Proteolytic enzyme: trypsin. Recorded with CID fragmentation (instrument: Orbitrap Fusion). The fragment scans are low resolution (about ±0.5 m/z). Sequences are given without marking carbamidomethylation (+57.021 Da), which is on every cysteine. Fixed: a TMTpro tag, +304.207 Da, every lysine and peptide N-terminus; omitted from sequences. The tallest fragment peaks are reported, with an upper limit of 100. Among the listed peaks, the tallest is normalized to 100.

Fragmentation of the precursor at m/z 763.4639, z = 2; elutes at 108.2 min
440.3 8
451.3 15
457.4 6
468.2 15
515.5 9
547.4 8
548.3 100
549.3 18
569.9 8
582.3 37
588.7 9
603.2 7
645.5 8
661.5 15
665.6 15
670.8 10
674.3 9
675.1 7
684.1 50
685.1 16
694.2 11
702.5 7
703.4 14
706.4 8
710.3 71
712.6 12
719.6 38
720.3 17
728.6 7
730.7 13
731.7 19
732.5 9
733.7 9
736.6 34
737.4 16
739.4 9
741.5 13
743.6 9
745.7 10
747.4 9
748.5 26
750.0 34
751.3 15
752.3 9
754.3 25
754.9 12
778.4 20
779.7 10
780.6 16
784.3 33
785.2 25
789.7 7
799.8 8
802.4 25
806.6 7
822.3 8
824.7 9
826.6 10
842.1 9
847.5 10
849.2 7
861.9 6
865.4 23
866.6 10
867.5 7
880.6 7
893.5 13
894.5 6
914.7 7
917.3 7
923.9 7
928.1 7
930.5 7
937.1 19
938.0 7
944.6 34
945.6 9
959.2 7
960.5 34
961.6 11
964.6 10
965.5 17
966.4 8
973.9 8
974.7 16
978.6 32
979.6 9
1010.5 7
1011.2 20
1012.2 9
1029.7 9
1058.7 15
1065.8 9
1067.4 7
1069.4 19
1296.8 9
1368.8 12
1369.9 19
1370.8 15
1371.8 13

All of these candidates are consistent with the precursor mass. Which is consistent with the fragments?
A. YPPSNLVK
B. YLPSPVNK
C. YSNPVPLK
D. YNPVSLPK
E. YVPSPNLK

D, i.e. YNPVSLPK. The counts of b and y ions that match are 4 for A, 5 for B, 5 for C, 12 for D and 5 for E.

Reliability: high, 99%
Fragment matches:
m/z 451.3: y(1)
m/z 548.3: y(2)
m/z 661.5: y(3)
m/z 748.5: y(4)
m/z 847.5: y(5)
m/z 944.6: y(6)
m/z 1058.7: y(7)
m/z 468.2: b(1)
m/z 582.3: b(2)
m/z 778.4: b(4)
m/z 865.4: b(5)
m/z 978.6: b(6)
m/z 960.5: b(6)-18
m/z 440.3: a(1)
m/z 549.3: y(2) 13C
m/z 866.6: b(5) 13C
m/z 945.6: y(6) 13C
m/z 961.6: b(6)-18 13C
m/z 979.6: b(6) 13C